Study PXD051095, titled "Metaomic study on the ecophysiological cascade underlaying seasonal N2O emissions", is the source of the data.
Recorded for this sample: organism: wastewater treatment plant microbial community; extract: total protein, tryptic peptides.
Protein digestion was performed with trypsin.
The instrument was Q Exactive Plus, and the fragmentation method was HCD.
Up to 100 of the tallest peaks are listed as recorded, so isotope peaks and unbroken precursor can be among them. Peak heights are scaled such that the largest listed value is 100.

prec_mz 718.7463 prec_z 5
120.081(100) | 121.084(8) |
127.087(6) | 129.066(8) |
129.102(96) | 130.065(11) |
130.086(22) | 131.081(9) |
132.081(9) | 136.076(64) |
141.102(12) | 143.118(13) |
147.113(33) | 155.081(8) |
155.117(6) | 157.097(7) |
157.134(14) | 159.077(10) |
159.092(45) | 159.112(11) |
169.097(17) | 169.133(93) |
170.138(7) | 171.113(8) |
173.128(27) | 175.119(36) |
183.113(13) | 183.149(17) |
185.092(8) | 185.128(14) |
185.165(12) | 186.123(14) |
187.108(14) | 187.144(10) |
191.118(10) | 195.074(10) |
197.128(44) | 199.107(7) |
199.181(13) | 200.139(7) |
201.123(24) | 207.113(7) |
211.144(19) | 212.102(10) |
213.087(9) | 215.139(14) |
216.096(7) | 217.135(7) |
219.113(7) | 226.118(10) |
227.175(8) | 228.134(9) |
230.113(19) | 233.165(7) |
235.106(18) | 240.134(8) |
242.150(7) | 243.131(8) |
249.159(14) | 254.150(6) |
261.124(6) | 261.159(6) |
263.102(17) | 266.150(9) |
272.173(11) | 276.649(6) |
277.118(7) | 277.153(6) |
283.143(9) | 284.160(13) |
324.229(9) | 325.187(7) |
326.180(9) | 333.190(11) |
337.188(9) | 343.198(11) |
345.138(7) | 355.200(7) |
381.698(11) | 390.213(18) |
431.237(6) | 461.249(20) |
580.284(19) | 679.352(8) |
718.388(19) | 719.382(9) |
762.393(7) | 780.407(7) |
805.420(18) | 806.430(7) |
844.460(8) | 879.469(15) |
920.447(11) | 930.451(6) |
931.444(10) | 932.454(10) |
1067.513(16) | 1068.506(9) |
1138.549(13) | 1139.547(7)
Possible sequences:
1. GKEQHVTVPVSAFDEDKFENGHAFDGSSIAGWK, 90%
PTMs: none | Precursor mass error: +1.2 ppm | Intensity explained: 38% | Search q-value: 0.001 | Protein match: Glutamine synthetase (glnA, A0ABX1TTZ9) | Position in protein: 28-60 | Neutral mass: 3588.695 Da | Residues whose order the peaks leave open: G1-K2, E3-H5, V10-H22, G26-I29
Labelled peaks:
* 120.081 = immonium F
* 121.084 = immonium F M+1
* 129.102 = y1-H2O+
* 130.086 = y1-NH3+
* 147.113 = y1+
* 159.092 = immonium W
* 169.097 = b2-NH3+
* 186.123 = b2+
* 242.150 = internal IAG
* 266.150 = internal PVS-H2O
* 284.160 = internal PVS
* 326.180 = b9+++
* 333.190 = y2+
* 355.200 = internal PVSA
* 381.698 = b7-H2O++
* 390.213 = y3+
* 431.237 = b8-H2O++
* 461.249 = y4+
* 580.284 = b5+
* 679.352 = b6+
* 762.393 = b7-H2O+
* 780.407 = b7+
* 805.420 = y8+
* 806.430 = y8+ M+1
* 879.469 = b8+
* 920.447 = y9+
* 1067.513 = y10+
* 1138.549 = y11+
* 1139.547 = y11+ M+1